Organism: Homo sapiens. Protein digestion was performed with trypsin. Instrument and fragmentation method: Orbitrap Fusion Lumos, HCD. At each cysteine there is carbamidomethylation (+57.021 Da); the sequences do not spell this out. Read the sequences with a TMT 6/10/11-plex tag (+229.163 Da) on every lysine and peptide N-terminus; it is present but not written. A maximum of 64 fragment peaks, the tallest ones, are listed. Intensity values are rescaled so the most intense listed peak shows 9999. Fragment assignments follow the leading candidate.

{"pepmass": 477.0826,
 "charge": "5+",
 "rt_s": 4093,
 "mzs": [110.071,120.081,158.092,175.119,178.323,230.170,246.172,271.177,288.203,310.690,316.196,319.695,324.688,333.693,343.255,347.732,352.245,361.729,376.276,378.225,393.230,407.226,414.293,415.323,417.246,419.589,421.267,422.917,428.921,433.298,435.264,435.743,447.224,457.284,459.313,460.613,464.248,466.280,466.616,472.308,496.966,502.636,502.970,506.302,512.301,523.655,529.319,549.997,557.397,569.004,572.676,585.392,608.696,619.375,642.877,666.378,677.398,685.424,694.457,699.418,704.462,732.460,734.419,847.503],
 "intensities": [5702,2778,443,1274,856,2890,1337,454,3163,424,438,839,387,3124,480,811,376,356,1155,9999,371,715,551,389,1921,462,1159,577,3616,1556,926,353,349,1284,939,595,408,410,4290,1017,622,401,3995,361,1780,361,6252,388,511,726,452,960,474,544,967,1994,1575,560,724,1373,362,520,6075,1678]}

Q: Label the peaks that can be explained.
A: Imm-H at 110.07 | Imm-F at 120.08 | y1-17 at 158.09 | y1 at 175.12 | whole tag at 230.17 | y2-17 at 271.18 | y2 at 288.20 | b4-18(2+) at 324.69 | b4(2+) at 333.69 | b1 at 343.26 | b5(2+) at 407.23 | b2 at 414.29 | y3 at 417.25 | b8(3+) at 428.92 | GFIE internal at 447.22 | b7(2+) at 464.25 | b9(3+) at 466.62 | GGK internal at 472.31 | b10(3+) at 512.30 | y12(3+) at 523.66 | b3 at 529.32 | b11(3+) at 550.00 | b12(3+) at 569.00 | y13(3+) at 572.68 | GGKL internal at 585.39 | FGGK internal at 619.38 | b8(2+) at 642.88 | b4 at 666.38 | y5 at 677.40 | b9(2+) at 699.42 | y6 at 734.42 | y7 at 847.50

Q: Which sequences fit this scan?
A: LADHFGGKLHLGFIEIR [99%]

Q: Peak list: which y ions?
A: y1, y2, y3, y5, y6, y7, y12 and y13.

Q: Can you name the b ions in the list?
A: b1, b2, b3, b4, b5, b7, b8, b9, b10, b11 and b12.

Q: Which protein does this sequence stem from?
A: Putative RNA-binding protein Luc7-like 2 (LUC7L2, Q9Y383), residues 206 to 222.